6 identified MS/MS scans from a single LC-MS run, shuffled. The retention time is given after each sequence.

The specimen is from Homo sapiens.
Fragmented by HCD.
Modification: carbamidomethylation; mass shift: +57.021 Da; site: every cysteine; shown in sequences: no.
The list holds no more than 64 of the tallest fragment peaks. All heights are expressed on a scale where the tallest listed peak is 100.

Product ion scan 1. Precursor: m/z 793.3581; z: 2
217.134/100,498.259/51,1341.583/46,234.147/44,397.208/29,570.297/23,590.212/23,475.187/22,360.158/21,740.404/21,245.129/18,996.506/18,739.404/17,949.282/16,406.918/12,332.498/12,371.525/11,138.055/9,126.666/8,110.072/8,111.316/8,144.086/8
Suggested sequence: PFDDDEQGLATYSK (prob. 99%)
Marked peaks:
217.134/100 a2,498.259/51 y4,1341.583/46 y12,234.147/44 y2,397.208/29 y3,570.297/23 n/a,590.212/23 b5,475.187/22 b4,360.158/21 b3,740.404/21 n/a,245.129/18 b2,996.506/18 y9,739.404/17 y7,949.282/16 n/a,406.918/12 n/a,332.498/12 n/a,371.525/11 n/a,138.055/9 n/a,126.666/8 n/a,110.072/8 n/a,111.316/8 n/a,144.086/8 n/a
tR = 33.7 min

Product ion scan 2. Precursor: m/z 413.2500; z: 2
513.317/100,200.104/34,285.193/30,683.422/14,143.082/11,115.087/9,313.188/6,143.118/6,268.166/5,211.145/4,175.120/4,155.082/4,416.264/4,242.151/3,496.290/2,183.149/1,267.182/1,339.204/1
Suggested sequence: AAGLPGLAR (prob. 99%)
Marked peaks:
513.317/100 y5,200.104/34 b3,285.193/30 a4,683.422/14 y7,143.082/11 b2,115.087/9 a2,313.188/6 b4,143.118/6 n/a,268.166/5 int. GLP,211.145/4 int. LP,175.120/4 y1,155.082/4 int. PG,416.264/4 y4,242.151/3 int. AGL,496.290/2 y5-NH3,183.149/1 int. LP-CO,267.182/1 n/a,339.204/1 int. AGLP
tR = 32.7 min

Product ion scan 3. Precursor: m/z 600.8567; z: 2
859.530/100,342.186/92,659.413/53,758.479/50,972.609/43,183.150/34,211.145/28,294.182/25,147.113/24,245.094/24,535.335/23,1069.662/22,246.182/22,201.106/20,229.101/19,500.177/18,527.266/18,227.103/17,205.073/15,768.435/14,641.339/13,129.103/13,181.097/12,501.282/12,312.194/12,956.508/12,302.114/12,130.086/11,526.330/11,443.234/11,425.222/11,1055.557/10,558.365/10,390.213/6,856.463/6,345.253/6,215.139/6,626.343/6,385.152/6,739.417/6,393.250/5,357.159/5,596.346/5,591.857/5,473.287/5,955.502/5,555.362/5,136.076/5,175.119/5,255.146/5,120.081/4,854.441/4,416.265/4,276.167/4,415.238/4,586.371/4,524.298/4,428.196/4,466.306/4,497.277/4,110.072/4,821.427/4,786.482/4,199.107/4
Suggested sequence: MPLTVTNVVVK (prob. 99%)
Marked peaks:
859.530/100 y8,342.186/92 b3,659.413/53 y6,758.479/50 y7,972.609/43 y9,183.150/34 int. PL-CO,211.145/28 int. PL,294.182/25 int. PLT-H2O,147.113/24 y1,245.094/24 n/a,535.335/23 y10(2+),1069.662/22 y10,246.182/22 y2,201.106/20 a2,229.101/19 b2,500.177/18 n/a,527.266/18 n/a,227.103/17 n/a,205.073/15 n/a,768.435/14 n/a,641.339/13 n/a,129.103/13 y1-H2O,181.097/12 n/a,501.282/12 n/a,312.194/12 int. PLT,956.508/12 n/a,302.114/12 n/a,130.086/11 y1-NH3,526.330/11 y10-H2O(2+),443.234/11 b4,425.222/11 b4-H2O,1055.557/10 n/a,558.365/10 y5,390.213/6 n/a,856.463/6 b8,345.253/6 y3,215.139/6 int. LT,626.343/6 n/a,385.152/6 n/a,739.417/6 n/a,393.250/5 n/a,357.159/5 n/a,596.346/5 n/a,591.857/5 precursor-H2O(2+),473.287/5 n/a,955.502/5 n/a,555.362/5 n/a,136.076/5 n/a,175.119/5 n/a,255.146/5 n/a,120.081/4 n/a,854.441/4 n/a,416.265/4 n/a,276.167/4 n/a,415.238/4 a4,586.371/4 n/a,524.298/4 b5-H2O,428.196/4 n/a,466.306/4 n/a,497.277/4 n/a,110.072/4 n/a,821.427/4 n/a,786.482/4 n/a,199.107/4 n/a
tR = 40.5 min

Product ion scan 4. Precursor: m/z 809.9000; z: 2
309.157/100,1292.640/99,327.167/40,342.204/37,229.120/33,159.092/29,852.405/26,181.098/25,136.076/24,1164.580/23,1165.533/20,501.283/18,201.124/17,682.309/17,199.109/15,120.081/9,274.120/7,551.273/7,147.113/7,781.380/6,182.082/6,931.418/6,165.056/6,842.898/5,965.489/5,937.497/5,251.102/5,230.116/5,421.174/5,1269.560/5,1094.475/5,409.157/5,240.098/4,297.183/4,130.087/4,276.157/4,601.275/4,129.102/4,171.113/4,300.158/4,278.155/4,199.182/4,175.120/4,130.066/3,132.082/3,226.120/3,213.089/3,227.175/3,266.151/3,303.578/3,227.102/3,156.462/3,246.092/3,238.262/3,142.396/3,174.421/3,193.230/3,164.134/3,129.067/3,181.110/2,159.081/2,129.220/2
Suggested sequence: PTQPETIAVMSWMK (prob. 99%)
Marked peaks:
309.157/100 b3-H2O,1292.640/99 y11,327.167/40 b3,342.204/37 n/a,229.120/33 n/a,159.092/29 imm. W,852.405/26 y7,181.098/25 b2-H2O,136.076/24 n/a,1164.580/23 n/a,1165.533/20 n/a,501.283/18 n/a,201.124/17 n/a,682.309/17 y5,199.109/15 b2,120.081/9 n/a,274.120/7 int. SW,551.273/7 y4,147.113/7 y1,781.380/6 y6,182.082/6 n/a,931.418/6 n/a,165.056/6 n/a,842.898/5 n/a,965.489/5 y8,937.497/5 b9,251.102/5 n/a,230.116/5 int. TQ,421.174/5 n/a,1269.560/5 n/a,1094.475/5 n/a,409.157/5 n/a,240.098/4 n/a,297.183/4 n/a,130.087/4 y1-NH3,276.157/4 n/a,601.275/4 n/a,129.102/4 y1-H2O,171.113/4 a2,300.158/4 n/a,278.155/4 y2,199.182/4 n/a,175.120/4 n/a,130.066/3 n/a,132.082/3 n/a,226.120/3 int. QP,213.089/3 n/a,227.175/3 n/a,266.151/3 n/a,303.578/3 n/a,227.102/3 int. PE,156.462/3 n/a,246.092/3 n/a,238.262/3 n/a,142.396/3 n/a,174.421/3 n/a,193.230/3 n/a,164.134/3 n/a,129.067/3 n/a,181.110/2 n/a,159.081/2 n/a,129.220/2 n/a
tR = 50.5 min

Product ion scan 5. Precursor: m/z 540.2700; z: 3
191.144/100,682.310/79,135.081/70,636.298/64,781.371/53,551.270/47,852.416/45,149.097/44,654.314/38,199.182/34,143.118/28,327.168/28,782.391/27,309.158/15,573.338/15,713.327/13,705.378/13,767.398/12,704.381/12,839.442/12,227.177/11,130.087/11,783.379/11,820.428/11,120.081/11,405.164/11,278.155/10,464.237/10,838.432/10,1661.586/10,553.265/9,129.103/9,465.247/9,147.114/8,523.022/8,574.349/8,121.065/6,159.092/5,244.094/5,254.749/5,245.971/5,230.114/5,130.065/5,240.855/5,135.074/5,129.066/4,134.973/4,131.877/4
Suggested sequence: PTQPETIAVMSWMK (prob. 99%)
Marked peaks:
191.144/100 n/a,682.310/79 y5,135.081/70 n/a,636.298/64 b6-H2O,781.371/53 y6,551.270/47 y4,852.416/45 y7,149.097/44 n/a,654.314/38 b6,199.182/34 n/a,143.118/28 n/a,327.168/28 b3,782.391/27 n/a,309.158/15 b3-H2O,573.338/15 n/a,713.327/13 n/a,705.378/13 n/a,767.398/12 b7,704.381/12 n/a,839.442/12 n/a,227.177/11 n/a,130.087/11 y1-NH3,783.379/11 n/a,820.428/11 b8-H2O,120.081/11 n/a,405.164/11 int. MSW,278.155/10 y2,464.237/10 y3,838.432/10 b8,1661.586/10 n/a,553.265/9 b5,129.103/9 y1-H2O,465.247/9 n/a,147.114/8 y1,523.022/8 n/a,574.349/8 n/a,121.065/6 n/a,159.092/5 imm. W,244.094/5 n/a,254.749/5 n/a,245.971/5 n/a,230.114/5 int. TQ,130.065/5 n/a,240.855/5 n/a,135.074/5 n/a,129.066/4 n/a,134.973/4 n/a,131.877/4 n/a
tR = 51.0 min

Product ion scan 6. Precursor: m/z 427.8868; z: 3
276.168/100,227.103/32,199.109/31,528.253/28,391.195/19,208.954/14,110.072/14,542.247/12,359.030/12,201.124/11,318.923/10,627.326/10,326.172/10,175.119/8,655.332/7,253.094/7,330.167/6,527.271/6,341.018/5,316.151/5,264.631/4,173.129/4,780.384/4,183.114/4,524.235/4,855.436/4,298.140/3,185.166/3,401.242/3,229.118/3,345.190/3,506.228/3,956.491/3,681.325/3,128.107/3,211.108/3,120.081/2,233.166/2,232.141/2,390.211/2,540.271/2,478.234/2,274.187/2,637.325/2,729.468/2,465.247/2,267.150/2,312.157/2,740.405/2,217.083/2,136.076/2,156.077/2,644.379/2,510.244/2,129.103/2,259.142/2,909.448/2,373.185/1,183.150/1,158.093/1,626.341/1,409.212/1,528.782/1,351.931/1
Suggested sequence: PEVTDLVHN[Deamidated]TR (prob. 99%)
Marked peaks:
276.168/100 y2,227.103/32 b2,199.109/31 a2,528.253/28 y4,391.195/19 y3,208.954/14 n/a,110.072/14 imm. H,542.247/12 b5,359.030/12 n/a,201.124/11 int. VT,318.923/10 n/a,627.326/10 y5,326.172/10 b3,175.119/8 y1,655.332/7 b6,253.094/7 int. HN[Deamidated],330.167/6 int. EVT,527.271/6 n/a,341.018/5 n/a,316.151/5 int. VTD,264.631/4 y4(2+),173.129/4 int. VT-CO,780.384/4 n/a,183.114/4 int. VT-H2O,524.235/4 b5-H2O,855.436/4 y7,298.140/3 int. VTD-H2O,185.166/3 n/a,401.242/3 n/a,229.118/3 int. EV,345.190/3 n/a,506.228/3 n/a,956.491/3 y8,681.325/3 n/a,128.107/3 n/a,211.108/3 int. EV-H2O,120.081/2 n/a,233.166/2 n/a,232.141/2 n/a,390.211/2 n/a,540.271/2 n/a,478.234/2 n/a,274.187/2 n/a,637.325/2 b6-H2O,729.468/2 n/a,465.247/2 int. DLVH,267.150/2 n/a,312.157/2 int. EVT-H2O,740.405/2 y6,217.083/2 int. TD,136.076/2 n/a,156.077/2 n/a,644.379/2 n/a,510.244/2 y4-H2O,129.103/2 n/a,259.142/2 y2-NH3,909.448/2 n/a,373.185/1 y3-H2O,183.150/1 n/a,158.093/1 y1-NH3,626.341/1 n/a,409.212/1 b4-H2O,528.782/1 n/a,351.931/1 n/a
tR = 30.7 min